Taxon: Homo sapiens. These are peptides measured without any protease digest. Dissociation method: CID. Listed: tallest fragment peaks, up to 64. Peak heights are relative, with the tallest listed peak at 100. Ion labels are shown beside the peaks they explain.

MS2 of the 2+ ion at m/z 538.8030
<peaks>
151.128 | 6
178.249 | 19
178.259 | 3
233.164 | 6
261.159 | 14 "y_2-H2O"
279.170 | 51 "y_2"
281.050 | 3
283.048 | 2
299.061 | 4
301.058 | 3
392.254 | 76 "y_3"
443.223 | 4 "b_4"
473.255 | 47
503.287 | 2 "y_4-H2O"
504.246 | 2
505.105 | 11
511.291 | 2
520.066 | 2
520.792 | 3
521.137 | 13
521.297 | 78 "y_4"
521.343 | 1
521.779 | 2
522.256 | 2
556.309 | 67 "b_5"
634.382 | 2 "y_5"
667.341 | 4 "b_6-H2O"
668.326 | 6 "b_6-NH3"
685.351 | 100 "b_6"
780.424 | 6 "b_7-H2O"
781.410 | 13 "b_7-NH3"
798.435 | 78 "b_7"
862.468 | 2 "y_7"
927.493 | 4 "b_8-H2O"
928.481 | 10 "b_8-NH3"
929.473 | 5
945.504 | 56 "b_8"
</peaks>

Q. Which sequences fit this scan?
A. TLNNLEIFL (99%)

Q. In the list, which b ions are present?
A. b4, b5, b6, b7 and b8.